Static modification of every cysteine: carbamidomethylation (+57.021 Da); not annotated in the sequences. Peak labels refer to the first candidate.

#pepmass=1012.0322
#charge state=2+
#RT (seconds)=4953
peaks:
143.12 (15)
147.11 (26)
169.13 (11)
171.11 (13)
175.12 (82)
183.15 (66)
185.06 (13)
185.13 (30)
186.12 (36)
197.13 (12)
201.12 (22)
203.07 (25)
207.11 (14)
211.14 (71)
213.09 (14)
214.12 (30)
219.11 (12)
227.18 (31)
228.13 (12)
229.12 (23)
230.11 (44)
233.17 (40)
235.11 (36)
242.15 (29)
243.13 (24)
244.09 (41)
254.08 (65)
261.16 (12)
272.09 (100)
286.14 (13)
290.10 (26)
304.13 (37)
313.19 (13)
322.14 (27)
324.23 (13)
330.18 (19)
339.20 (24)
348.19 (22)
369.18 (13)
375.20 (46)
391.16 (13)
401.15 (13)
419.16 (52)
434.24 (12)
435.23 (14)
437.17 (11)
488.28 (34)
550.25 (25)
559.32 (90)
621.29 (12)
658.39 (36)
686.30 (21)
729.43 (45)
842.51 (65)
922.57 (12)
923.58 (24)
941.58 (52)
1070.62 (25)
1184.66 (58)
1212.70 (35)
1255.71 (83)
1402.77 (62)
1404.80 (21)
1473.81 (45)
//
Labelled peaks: 175.12 = y1 +R; 375.20 = y3 +AE; 488.28 = y4 +L; 559.32 = y5 +A; 658.39 = y6 +V; 729.43 = y7 +A; 842.51 = y8 +L; 941.58 = y9 +V; 1070.62 = y10 +E; 1184.66 = y11 +N; 1255.71 = y12 +A; 1402.77 = y13 +F; 1473.81 = y14 +A; 203.07 = b2 +DS; 290.10 = b3 +S; 437.17 = b4 +F; 550.25 = b5 +L; 621.29 = b6 +A; 923.58 = y9-H2O; 185.06 = b2-H2O; 272.09 = b3-H2O; 419.16 = b4-H2O; 143.12 = internal AV-CO; 171.11 = internal AV; 185.13 = internal LA; 201.12 = internal EV-CO; 207.11 = internal SF-CO; 219.11 = internal AF; 229.12 = internal EV; 233.17 = internal FL-CO; 235.11 = internal SF; 242.15 = internal AVA; 244.09 = internal NE; 261.16 = internal FL; 304.13 = internal SSF-H2O; 322.14 = internal SSF; 330.18 = internal SFL-H2O; 348.19 = internal SFL; 435.23 = internal SSFL
Plausible peptides: {"DSSFLAFANEVLAVALAER": "confident, 99%"}
PTMs: none; Intensity explained: 69%; Protein match: Elongation factor Ts (tsf, A0ABD4QSC8); Protein positions: 86-104; Organism: Vibrio anguillarum; Residues the ladder does not order: D1-S2, A17-E18

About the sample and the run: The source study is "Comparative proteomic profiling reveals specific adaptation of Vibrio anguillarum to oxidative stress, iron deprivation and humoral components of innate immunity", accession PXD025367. Sampled organism(s): Vibrio anguillarum. The proteins had been digested by trypsin. The fragmentation method was HCD, and the measurements were made on Q Exactive.